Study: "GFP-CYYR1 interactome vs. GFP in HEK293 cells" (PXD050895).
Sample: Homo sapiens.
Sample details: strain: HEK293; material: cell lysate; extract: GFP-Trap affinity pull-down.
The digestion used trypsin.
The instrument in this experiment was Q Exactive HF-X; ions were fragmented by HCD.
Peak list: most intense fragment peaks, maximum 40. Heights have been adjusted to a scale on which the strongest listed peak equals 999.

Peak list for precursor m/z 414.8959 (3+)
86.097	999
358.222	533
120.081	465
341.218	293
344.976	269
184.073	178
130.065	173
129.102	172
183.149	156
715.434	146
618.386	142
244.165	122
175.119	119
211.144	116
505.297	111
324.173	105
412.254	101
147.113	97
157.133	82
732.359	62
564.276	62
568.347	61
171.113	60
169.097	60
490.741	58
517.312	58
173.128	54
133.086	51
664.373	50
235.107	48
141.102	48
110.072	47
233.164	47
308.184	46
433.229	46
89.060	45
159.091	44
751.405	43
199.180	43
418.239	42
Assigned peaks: 147.113 y1 | 244.165 y2 | 341.218 y3 | 171.113 y3²⁺ | 412.254 y4 | 568.347 y6 | 732.359 b6 | 129.102 y1-H2O | 324.173 b3-H2O | 120.081 imm F | 159.091 imm W
Call: ANRWFGVAPPK, 99%
Elemental formula: C59H87N17O13
Calculated monoisotopic mass: 1241.6669 Da
Bonds covered: 6 of 10
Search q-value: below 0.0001
Taxon: Homo sapiens
Observed mass: 1241.666 Da
Stretches of unproven order: A1-F5